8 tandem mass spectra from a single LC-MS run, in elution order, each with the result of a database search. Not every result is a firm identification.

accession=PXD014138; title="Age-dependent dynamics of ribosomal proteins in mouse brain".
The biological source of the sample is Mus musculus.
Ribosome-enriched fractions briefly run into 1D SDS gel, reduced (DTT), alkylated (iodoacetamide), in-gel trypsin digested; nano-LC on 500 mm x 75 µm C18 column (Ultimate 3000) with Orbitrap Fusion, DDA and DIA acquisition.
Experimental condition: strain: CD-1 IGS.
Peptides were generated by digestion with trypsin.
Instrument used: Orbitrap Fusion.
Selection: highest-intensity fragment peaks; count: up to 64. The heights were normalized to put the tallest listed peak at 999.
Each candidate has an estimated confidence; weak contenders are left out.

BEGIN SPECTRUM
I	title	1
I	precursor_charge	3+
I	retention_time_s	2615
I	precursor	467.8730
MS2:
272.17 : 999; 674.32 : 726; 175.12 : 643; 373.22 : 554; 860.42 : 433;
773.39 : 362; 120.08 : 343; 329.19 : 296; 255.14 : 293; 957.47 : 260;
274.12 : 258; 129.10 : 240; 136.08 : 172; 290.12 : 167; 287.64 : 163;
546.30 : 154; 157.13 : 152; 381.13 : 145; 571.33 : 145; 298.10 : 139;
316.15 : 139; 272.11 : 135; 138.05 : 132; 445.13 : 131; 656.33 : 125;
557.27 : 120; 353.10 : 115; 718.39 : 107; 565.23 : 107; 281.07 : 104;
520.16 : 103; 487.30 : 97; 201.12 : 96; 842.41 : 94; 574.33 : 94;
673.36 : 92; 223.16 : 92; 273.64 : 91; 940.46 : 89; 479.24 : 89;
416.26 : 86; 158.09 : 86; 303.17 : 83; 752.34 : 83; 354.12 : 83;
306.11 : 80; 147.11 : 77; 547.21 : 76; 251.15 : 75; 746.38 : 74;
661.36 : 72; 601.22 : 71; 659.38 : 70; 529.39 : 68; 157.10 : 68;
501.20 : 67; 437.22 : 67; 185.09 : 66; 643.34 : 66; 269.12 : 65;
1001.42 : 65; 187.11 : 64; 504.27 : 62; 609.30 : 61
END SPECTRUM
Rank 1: M(ox)C(cam)HPSVD(-h2o)GFTPR
P(correct): 80%
Fragment assignments: y2 at 272.17, y6 at 674.32, y1 at 175.12, y3 at 373.22, y8 at 860.42, y7 at 773.39, imm(F) at 120.08, y2-NH3 at 255.14, y9 at 957.47, b3-CH4SO at 381.13, int(C(cam)H) at 298.10, b3 at 445.13, y6-H2O at 656.33, y8-H2O at 842.41, y9-NH3 at 940.46, y9(2+) at 479.24, y1-NH3 at 158.09, b5-H2O(2+) at 306.11, int(PS-CO) at 157.10, int(PS) at 185.09, y3(2+) at 187.11

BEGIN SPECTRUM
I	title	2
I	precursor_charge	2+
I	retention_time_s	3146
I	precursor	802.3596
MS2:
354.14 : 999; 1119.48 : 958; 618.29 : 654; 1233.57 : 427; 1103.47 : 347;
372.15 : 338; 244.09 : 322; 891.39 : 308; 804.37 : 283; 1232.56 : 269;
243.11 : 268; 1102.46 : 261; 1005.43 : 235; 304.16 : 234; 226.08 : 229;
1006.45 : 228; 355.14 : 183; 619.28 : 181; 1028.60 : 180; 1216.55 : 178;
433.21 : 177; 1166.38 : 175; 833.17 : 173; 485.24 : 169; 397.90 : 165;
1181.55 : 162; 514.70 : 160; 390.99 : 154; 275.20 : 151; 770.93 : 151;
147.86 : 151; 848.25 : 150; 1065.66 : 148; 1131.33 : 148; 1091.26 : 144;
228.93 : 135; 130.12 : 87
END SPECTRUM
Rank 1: (fo)-NTQINNSWGQEER
P(correct): 85%
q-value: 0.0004 | From protein: Galectin-9 (Lgals9, O08573) | Location: 278-290 | Order not fixed by the main ion series: N1-T2, G9-Q10, E12-R13
Fragment assignments: b3-H2O at 354.14, y9 at 1119.48, y5 at 618.29, b3 at 372.15, b2 at 244.09, y7 at 891.39, y6 at 804.37, y10 at 1232.56, y9-NH3 at 1102.46, y8 at 1005.43, y2 at 304.16, b2-H2O at 226.08, y3 at 433.21, b4 at 485.24

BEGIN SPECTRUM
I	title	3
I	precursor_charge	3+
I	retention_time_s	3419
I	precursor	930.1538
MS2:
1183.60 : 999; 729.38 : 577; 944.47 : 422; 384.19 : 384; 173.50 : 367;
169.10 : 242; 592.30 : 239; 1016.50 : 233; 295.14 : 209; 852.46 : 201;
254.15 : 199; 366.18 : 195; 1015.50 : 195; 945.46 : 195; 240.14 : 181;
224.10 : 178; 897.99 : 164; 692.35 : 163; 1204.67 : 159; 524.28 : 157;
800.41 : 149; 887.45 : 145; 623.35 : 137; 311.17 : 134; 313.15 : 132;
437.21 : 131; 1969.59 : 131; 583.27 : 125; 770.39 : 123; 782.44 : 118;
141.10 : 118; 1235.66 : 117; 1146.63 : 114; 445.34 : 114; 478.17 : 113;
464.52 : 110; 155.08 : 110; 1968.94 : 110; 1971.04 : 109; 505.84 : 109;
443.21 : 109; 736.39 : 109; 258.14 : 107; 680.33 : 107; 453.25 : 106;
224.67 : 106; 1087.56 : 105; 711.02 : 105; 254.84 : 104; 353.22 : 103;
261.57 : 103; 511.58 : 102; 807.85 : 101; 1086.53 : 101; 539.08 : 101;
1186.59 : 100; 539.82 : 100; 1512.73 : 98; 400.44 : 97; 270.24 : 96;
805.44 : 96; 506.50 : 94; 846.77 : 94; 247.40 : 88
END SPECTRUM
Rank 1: LASVPAGGAVAVSAAPGSAAPAAGSAPAAAE(me)EK
P(correct): 35%
Fragment assignments: y13 at 1183.60, y7 at 729.38, y10 at 944.47, int(PGSAA) at 384.19, y13(2+) at 592.30, b3-H2O at 254.15, y11 at 1015.50, int(AAP) at 240.14, b15-H2O at 1204.67, y8 at 800.41, y9 at 887.45, int(AAPA) at 311.17, int(APGS) at 313.15, int(PAAAE(me)E) at 583.27, b25-H2O at 1971.04, y2-H2O at 258.14, int(PAGGAV) at 453.25, b4-H2O at 353.22, y12 at 1086.53

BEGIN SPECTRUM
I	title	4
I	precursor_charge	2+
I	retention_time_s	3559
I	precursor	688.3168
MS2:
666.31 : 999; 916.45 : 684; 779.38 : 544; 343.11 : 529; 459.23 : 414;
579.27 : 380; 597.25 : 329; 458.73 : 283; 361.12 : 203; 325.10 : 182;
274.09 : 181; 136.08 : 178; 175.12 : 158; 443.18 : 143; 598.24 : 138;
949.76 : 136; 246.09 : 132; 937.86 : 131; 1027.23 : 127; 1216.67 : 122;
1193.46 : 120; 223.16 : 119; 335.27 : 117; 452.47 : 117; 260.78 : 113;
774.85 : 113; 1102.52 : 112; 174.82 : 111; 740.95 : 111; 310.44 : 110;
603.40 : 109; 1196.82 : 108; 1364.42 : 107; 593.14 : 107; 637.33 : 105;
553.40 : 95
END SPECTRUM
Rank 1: (fo)-NMSVHLSPC(cam)FR
P(correct): 90%
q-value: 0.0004 | Order not fixed by the main ion series: N1-M2, P8-F10
Fragment assignments: y5 at 666.31, y7 at 916.45, y6 at 779.38, b3-H2O at 343.11, y4 at 579.27, b5 at 597.25, y7(2+) at 458.73, b3 at 361.12, b2 at 274.09, y1 at 175.12, a2 at 246.09

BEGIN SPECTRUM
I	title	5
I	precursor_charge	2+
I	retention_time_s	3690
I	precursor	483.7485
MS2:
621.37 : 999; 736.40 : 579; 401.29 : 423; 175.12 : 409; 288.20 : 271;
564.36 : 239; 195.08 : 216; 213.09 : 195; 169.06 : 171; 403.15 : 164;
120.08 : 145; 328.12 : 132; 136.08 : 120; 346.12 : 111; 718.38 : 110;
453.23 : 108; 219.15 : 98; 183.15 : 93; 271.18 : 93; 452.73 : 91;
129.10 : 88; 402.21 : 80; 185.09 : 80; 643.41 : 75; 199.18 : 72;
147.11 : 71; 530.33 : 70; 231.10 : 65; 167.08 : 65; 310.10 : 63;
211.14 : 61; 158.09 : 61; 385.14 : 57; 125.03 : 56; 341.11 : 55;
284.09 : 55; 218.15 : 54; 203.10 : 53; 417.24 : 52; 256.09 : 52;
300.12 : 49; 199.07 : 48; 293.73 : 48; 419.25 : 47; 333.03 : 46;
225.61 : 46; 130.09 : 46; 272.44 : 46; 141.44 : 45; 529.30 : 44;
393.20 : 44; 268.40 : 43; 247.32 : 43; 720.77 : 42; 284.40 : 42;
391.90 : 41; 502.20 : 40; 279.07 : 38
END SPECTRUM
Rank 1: (fo)-TTDGYLLR
P(correct): 90%
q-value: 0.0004 | Order not fixed by the main ion series: T1-T2
Fragment assignments: y5 at 621.37, y6 at 736.40, y3 at 401.29, y1 at 175.12, y2 at 288.20, y4 at 564.36, b2-H2O at 213.09, b4 at 403.15, b3-H2O at 328.12, imm(Y) at 136.08, b3 at 346.12, y6-H2O at 718.38, y2-NH3 at 271.18, b2 at 231.10, y1-NH3 at 158.09, b4-H2O at 385.14, a2 at 203.10

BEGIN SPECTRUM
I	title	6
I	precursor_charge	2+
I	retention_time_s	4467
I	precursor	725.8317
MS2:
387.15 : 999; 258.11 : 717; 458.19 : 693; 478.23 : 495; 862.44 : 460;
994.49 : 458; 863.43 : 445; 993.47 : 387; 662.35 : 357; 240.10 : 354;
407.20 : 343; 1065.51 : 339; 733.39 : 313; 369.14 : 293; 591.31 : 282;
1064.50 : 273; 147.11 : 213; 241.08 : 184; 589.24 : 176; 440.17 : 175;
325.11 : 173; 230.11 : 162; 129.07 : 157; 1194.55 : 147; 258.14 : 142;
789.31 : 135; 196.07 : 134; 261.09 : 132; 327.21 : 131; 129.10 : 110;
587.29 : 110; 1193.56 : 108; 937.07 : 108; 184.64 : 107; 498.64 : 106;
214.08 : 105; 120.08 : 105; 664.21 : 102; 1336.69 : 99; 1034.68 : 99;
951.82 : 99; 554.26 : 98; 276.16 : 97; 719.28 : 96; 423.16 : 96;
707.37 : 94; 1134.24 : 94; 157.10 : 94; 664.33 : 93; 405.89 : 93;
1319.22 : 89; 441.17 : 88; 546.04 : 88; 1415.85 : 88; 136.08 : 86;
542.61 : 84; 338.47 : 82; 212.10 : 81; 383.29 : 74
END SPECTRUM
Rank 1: (fo)-TQEAMEAALAMEK
P(correct): 90%
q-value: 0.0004 | Order not fixed by the main ion series: T1-Q2
Fragment assignments: b3 at 387.15, b2 at 258.11, b4 at 458.19, y4 at 478.23, y8 at 862.44, y9 at 993.47, y6 at 662.35, b2-H2O at 240.10, y3 at 407.20, y10+i at 1065.51, y7 at 733.39, b3-H2O at 369.14, y5 at 591.31, y10 at 1064.50, y1 at 147.11, b2-NH3 at 241.08, b5 at 589.24, b4-H2O at 440.17, a2 at 230.11, y11+i at 1194.55, y2-H2O at 258.14, b7 at 789.31, int(ME) at 261.09, y1-H2O at 129.10, y11 at 1193.56, y2 at 276.16, b4-NH3 at 441.17

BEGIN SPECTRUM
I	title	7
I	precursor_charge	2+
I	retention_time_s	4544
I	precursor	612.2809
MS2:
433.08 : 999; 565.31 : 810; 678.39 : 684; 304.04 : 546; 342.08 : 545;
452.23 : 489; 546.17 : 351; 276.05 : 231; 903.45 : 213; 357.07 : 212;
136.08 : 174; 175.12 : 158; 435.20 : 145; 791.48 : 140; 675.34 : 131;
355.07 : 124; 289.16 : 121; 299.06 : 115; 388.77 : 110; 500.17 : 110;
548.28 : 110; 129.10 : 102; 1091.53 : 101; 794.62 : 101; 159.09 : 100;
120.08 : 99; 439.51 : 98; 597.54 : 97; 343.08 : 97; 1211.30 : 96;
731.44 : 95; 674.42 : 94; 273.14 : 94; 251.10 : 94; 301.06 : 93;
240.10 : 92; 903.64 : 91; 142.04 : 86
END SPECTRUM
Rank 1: C(pyrocam)C(cam)ELLLYNR
P(correct): 90%
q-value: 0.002 | From protein: SH3 and multiple ankyrin repeat domains protein 1 (Shank1, D3YZU1) | Location: 296-304 | Order not fixed by the main ion series: C1-C2
Fragment assignments: b3 at 433.08, y4 at 565.31, y5 at 678.39, b2 at 304.04, y3 at 452.23, b4 at 546.17, a2 at 276.05, imm(Y) at 136.08, y1 at 175.12, y3-NH3 at 435.20, y6 at 791.48, y2 at 289.16, y4-NH3 at 548.28

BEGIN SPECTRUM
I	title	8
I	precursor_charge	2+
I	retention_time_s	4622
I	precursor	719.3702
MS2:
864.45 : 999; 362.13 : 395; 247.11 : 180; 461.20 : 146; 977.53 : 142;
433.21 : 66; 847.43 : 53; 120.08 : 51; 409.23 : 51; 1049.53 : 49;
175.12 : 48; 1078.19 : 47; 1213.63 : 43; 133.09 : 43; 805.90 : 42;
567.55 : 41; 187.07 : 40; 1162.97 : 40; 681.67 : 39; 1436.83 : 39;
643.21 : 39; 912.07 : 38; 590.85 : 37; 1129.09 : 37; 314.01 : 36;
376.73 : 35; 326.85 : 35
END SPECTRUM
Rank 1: (fo)-FADVIPMNLPHR
P(correct): 85%
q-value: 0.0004 | From protein: Cytochrome P450 2F2 (Cyp2f2, P33267) | Location: 359-370 | Order not fixed by the main ion series: F1-A2, P6-L9, P10-H11
Fragment assignments: y7 at 864.45, b3 at 362.13, b2 at 247.11, b4 at 461.20, y8 at 977.53, y7-NH3 at 847.43, imm(F) at 120.08, y3 at 409.23, y1 at 175.12, int(AD) at 187.07